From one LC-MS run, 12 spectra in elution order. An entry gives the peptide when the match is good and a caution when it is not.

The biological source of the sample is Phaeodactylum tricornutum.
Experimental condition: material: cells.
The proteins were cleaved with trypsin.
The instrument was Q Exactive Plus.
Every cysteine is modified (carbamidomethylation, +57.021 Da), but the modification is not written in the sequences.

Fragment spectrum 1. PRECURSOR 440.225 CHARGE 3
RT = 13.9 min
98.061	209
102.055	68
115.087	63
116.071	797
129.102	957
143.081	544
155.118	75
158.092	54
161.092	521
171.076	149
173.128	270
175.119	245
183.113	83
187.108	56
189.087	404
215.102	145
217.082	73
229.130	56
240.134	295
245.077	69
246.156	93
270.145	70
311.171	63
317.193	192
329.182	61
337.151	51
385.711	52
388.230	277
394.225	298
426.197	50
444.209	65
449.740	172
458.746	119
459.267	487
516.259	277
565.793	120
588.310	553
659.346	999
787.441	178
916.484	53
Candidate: STVDEKAEAAAAR 99%
Calculated mass: 1317.6525 Da
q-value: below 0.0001
Protein: ATP synthase subunit b (PHATR_43841, B5Y4I1)
Measured neutral mass: 1317.653 Da
Order taken from the database: S1-T2
Ions assigned: 102.06 (E immonium); 115.09 (internal AA-CO); 143.08 (internal AA); 158.09 (y_1-NH3); 161.09 (a_2); 171.08 (b_2-H2O); 175.12 (y_1); 187.11 (internal VD-CO); 189.09 (b_2); 215.10 (internal VD); 217.08 (internal DE-CO); 229.13 (y_2-NH3); 245.08 (internal DE); 246.16 (y_2); 270.15 (b_3-H2O); 311.17 (internal EKA-H2O); 317.19 (y_3); 329.18 (internal EKA); 385.71 (y_8-NH3^2); 388.23 (y_4); 394.23 (y_8^2); 444.21 (internal DEKA); 449.74 (y_9-H2O^2); 458.75 (y_9^2); 459.27 (y_5); 516.26 (y_10^2); 565.79 (y_11^2); 588.31 (y_6); 659.35 (y_7); 787.44 (y_8); 916.48 (y_9)

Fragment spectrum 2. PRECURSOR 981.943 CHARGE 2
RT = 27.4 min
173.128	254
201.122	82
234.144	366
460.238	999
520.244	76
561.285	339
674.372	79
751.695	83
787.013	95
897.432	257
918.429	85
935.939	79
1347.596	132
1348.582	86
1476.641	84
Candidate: TVGTQEGNEEEDLTPESK 90%
Calculated mass: 1961.8702 Da
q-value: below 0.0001
Measured neutral mass: 1961.871 Da
Order taken from the database: T1-V2, G3-Q5, G7-E10, E11-D12, P15-E16, S17-K18
Ions assigned: 173.13 (a_2); 201.12 (b_2); 234.14 (y_2); 460.24 (y_4); 561.29 (y_5); 674.37 (y_6); 918.43 (y_8); 1347.60 (y_12); 1476.64 (y_13)

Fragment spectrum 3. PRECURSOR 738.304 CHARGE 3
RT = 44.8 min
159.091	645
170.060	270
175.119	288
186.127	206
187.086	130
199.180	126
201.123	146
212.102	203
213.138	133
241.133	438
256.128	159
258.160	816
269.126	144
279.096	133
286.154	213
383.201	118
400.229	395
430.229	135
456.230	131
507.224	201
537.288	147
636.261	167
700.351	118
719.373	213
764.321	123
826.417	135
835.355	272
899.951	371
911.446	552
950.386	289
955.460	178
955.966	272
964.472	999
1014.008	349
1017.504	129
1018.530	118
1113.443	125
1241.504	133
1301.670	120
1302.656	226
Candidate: SSVTGDDFYGAYDAQECAEK 90%
Calculated mass: 2211.8903 Da
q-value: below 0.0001
Protein: sulfate adenylyltransferase (PHATRDRAFT_42282, B7GA44)
Measured neutral mass: 2211.890 Da
Order taken from the database: S1-Y9, G10-A11, C17-K20
Ions assigned: 256.13 (b_3-H2O); 507.22 (y_4); 636.26 (y_5); 764.32 (y_6); 835.36 (y_7); 950.39 (y_8); 1113.44 (y_9); 1241.50 (y_11)
Likely co-fragmented peptide: WVEFVDRELQPNYHPQR, charge 3, m/z 738.37; its peaks: 175.12 (y_1); 286.15 (b_2); 400.23 (y_3); 537.29 (y_4); 700.35 (y_5); 911.45 (y_7)

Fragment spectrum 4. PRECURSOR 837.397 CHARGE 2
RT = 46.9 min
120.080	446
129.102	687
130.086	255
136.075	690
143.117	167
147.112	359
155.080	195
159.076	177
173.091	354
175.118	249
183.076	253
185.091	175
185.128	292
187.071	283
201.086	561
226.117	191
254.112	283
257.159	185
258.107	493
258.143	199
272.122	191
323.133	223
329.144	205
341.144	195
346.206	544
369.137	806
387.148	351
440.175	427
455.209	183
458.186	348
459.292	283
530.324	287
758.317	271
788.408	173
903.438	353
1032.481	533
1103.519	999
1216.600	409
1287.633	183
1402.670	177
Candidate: EAADALAEDEEALAQK 99%
Calculated mass: 1672.7792 Da
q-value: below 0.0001
Protein: Cathepsin propeptide inhibitor domain-containing protein (PHATRDRAFT_42494, B7FRH5)
Measured neutral mass: 1672.779 Da
Order taken from the database: E1-A2, A14-Q15
Ions assigned: 129.10 (y_1-H2O); 130.09 (y_1-NH3); 147.11 (y_1); 159.08 (internal AD-CO); 173.09 (a_2); 183.08 (b_2-H2O); 185.13 (internal AL); 187.07 (internal AD); 201.09 (b_2); 254.11 (b_3-H2O); 257.16 (y_2-H2O); 258.11 (internal AAD); 258.14 (y_2-NH3); 272.12 (b_3); 329.14 (internal AADA); 346.21 (y_3); 369.14 (b_4-H2O); 387.15 (b_4); 440.18 (b_5-H2O); 458.19 (b_5); 459.29 (y_4); 530.32 (y_5); 788.41 (y_7); 903.44 (y_8); 1032.48 (y_9); 1103.52 (y_10); 1216.60 (y_11); 1287.63 (y_12); 1402.67 (y_13)

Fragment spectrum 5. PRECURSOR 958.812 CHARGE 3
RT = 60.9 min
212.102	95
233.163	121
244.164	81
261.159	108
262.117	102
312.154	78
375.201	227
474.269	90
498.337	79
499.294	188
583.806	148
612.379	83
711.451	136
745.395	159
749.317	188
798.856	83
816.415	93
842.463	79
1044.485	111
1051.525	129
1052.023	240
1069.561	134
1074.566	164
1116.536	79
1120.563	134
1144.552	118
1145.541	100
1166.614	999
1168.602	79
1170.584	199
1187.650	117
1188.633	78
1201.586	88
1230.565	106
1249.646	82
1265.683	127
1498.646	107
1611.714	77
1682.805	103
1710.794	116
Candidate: FEKVNYSGTNTNNFALSELVEVSSPK 60% / something unlisted 40%
Measured neutral mass: 2873.414 Da
Ions assigned: 244.16 (y_2); 499.29 (y_5-H2O); 745.40 (y_7); 1074.57 (y_10); 1170.58 (b_21-H2O^2); 1187.65 (y_11)

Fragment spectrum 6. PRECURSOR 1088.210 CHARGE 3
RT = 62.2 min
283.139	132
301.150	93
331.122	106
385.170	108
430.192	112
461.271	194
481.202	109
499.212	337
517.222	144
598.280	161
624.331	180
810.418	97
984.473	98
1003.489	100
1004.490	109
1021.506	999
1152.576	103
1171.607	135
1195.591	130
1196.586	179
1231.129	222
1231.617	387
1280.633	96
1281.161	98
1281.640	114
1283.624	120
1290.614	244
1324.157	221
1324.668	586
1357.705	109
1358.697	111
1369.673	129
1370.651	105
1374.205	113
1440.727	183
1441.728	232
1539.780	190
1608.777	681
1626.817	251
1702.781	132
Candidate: SVTDGGVSVASAQVFRPNVTPGDPNWYSNLK 90%
Calculated mass: 3261.6055 Da
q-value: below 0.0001
Protein: Tryptophan-rich sensory protein (PTTT1_LOCUS35240, A0A8J9TS82)
Measured neutral mass: 3261.608 Da
Order taken from the database: S1-G6, S11-T20, P21-D23, P24-N25, S28-K31
Ions assigned: 301.15 (internal GGVS); 331.12 (internal TDGG); 385.17 (b_4-H2O); 461.27 (y_4); 481.20 (internal PGDPN); 499.21 (b_6-H2O); 517.22 (b_6); 598.28 (b_7-H2O); 624.33 (y_5); 810.42 (y_6); 1003.49 (y_8-H2O); 1004.49 (y_8-NH3); 1021.51 (y_8); 1195.59 (y_21^2); 1231.13 (y_22^2); 1280.63 (y_23^2); 1290.61 (y_11); 1324.16 (y_24^2); 1324.67 (y_24^2+i)

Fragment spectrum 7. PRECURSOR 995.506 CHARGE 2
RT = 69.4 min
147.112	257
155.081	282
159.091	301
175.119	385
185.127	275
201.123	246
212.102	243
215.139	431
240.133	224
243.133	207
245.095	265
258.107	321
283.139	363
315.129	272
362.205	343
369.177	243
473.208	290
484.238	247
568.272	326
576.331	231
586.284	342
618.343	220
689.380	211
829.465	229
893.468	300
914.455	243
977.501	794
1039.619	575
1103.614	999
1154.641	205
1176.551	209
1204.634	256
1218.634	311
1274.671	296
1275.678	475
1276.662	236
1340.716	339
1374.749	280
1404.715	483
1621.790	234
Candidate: ATQEGVWDPLGLM[Oxidation]TLGTGK 90%
Calculated mass: 1988.9877 Da
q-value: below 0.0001
Protein: Uncharacterized protein (PTTT1_LOCUS40178, A0A8J9TA90)
Measured neutral mass: 1988.997 Da
Order taken from the database: A1-V6, P9-L10, G11-M13, T14-L15, G16-G18
Ions assigned: 147.11 (y_1); 155.08 (b_2-H2O); 159.09 (W immonium); 283.14 (b_3-H2O); 315.13 (internal QEG); 362.21 (y_4); 568.27 (b_6-H2O); 576.33 (y_6); 586.28 (b_6); 893.47 (y_9); 1103.61 (y_11); 1154.64 (y_12-CH4SO); 1218.63 (y_12); 1340.72 (y_13-CH4SO); 1404.72 (y_13)

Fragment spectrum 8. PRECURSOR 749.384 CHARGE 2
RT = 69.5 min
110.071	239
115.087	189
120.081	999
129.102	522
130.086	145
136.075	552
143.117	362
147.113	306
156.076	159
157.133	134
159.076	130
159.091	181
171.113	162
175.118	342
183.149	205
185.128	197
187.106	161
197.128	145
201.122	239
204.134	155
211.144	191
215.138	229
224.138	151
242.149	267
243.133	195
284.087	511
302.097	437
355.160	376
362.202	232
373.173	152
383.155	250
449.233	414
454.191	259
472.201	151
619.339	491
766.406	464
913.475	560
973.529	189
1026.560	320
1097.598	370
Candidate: EGDVALFFGLSGTGK 99%
Calculated mass: 1496.7511 Da
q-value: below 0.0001
Measured neutral mass: 1496.753 Da
Order taken from the database: E1-D3, G9-L10, G12-T13
Ions assigned: 120.08 (F immonium); 129.10 (y_1-H2O); 130.09 (y_1-NH3); 143.12 (internal VA-CO); 147.11 (y_1); 157.13 (internal AL-CO); 159.08 (a_2); 171.11 (internal VA); 185.13 (internal AL); 187.11 (y_2-NH3); 201.12 (internal LS); 204.13 (y_2); 284.09 (b_3-H2O); 302.10 (b_3); 362.20 (y_4); 383.16 (b_4-H2O); 449.23 (y_5); 454.19 (b_5-H2O); 472.20 (b_5); 619.34 (y_7); 766.41 (y_8); 913.48 (y_9); 1026.56 (y_10); 1097.60 (y_11)

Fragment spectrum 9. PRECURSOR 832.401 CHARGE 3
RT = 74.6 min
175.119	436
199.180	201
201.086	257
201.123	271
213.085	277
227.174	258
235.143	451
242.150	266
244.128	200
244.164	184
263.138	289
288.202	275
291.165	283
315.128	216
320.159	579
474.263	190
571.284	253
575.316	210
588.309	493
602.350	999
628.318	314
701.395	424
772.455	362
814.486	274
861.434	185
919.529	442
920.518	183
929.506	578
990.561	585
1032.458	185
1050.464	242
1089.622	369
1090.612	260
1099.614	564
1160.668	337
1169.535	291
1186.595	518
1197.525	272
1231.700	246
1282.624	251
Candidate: AENPTDTDYQNFGLDLINGEIR 90%
Calculated mass: 2494.1612 Da
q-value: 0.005
Protein: T-complex protein 1 subunit alpha (PTTT1_LOCUS53439, A0A8J9X7J5)
Measured neutral mass: 2494.181 Da
Order taken from the database: A1-E2, P4-F12, G13-L14, G19-E20
Ions assigned: 175.12 (y_1); 201.09 (b_2); 288.20 (y_2); 315.13 (b_3); 474.26 (y_4); 571.28 (y_5-NH3); 588.31 (y_5); 701.40 (y_6); 814.49 (y_7); 929.51 (y_8); 1099.61 (y_10)

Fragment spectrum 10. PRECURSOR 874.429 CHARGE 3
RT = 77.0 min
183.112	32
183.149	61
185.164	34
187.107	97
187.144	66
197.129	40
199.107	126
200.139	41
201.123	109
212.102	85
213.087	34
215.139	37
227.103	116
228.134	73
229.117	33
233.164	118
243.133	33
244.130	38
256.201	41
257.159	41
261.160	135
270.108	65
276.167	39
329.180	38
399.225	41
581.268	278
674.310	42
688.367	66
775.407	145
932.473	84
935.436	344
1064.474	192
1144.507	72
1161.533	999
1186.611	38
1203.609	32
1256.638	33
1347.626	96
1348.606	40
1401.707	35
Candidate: LFLSLQDDLGTAWPECSNNALTR 90%
Calculated mass: 2620.2592 Da
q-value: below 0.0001
Protein: PX domain-containing protein (PHATRDRAFT_45401, B7FXK1)
Measured neutral mass: 2620.265 Da
Order taken from the database: L1-F2, L3-D8, L9-A12, N18-L21, T22-R23
Ions assigned: 183.11 (internal LS-H2O); 187.14 (internal LT-CO); 197.13 (internal LT-H2O); 199.11 (internal PE-CO); 201.12 (internal LS); 215.14 (internal LT); 227.10 (internal PE); 229.12 (internal DL); 233.16 (a_2); 261.16 (b_2); 276.17 (y_2); 329.18 (internal SLQ); 581.27 (y_10^2); 674.31 (y_11^2); 688.37 (y_6); 775.41 (y_7); 932.47 (b_8); 935.44 (y_8); 1064.47 (y_9); 1144.51 (y_10-NH3); 1161.53 (y_10)

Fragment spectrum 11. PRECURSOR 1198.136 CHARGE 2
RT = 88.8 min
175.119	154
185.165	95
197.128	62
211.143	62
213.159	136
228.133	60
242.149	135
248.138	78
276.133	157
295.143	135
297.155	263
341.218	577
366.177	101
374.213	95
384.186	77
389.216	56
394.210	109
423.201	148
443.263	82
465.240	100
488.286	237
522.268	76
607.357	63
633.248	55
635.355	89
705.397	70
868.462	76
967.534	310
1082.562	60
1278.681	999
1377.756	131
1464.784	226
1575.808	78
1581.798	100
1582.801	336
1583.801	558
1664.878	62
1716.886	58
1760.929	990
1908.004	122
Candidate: VIQFFPAQSVPVDVYAFIQAR 90%
Calculated mass: 2394.2736 Da
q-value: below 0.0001
Protein: Immune mapped protein 2 N-terminal domain-containing protein (PTTT1_LOCUS31481, A0A8J9S891)
Measured neutral mass: 2394.257 Da
Order taken from the database: V1-I2, P6-Q8, P11-V12, A16-I18, Q19-A20
Ions assigned: 175.12 (y_1); 185.17 (a_2); 197.13 (internal VP); 213.16 (b_2); 242.15 (internal IQ); 248.14 (internal QF-CO); 276.13 (internal QF); 295.14 (internal FF); 297.16 (internal PAQ); 341.22 (b_3); 374.21 (y_3); 384.19 (internal PAQS); 389.22 (internal IQF); 423.20 (internal QFF); 488.29 (b_4); 607.36 (a_5); 635.36 (b_5); 705.40 (y_6); 868.46 (y_7); 967.53 (y_8); 1082.56 (y_9); 1278.68 (y_11); 1377.76 (y_12); 1464.78 (y_13); 1575.81 (y_14-NH3); 1760.93 (y_16); 1908.00 (y_17)

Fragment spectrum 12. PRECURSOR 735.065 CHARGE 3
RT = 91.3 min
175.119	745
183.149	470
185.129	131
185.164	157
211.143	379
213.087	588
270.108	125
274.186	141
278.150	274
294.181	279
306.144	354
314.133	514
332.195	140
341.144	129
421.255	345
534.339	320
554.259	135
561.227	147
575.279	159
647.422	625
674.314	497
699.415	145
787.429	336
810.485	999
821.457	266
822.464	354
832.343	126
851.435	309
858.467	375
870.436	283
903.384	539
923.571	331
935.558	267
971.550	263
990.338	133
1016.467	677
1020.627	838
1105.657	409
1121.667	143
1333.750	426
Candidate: YGPNEIPVPDTPLYLLFVR 99%
Calculated mass: 2202.1725 Da
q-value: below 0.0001
Protein: Cation-transporting P-type ATPase N-terminal domain-containing protein (PTTT1_LOCUS33034, A0A8J9SA26)
Measured neutral mass: 2202.173 Da
Order taken from the database: Y1-E5, P7-V8, P9-D10
Ions assigned: 175.12 (y_1); 183.15 (internal IP-CO); 211.14 (internal IP); 213.09 (internal PD); 274.19 (y_2); 294.18 (internal PVP); 314.13 (internal PDT); 341.14 (internal PNE); 421.26 (y_3); 534.34 (y_4); 561.23 (b_5); 647.42 (y_5); 674.31 (b_6); 810.49 (y_6); 870.44 (b_8); 923.57 (y_7); 1020.63 (y_8); 1121.67 (y_9); 1333.75 (y_11)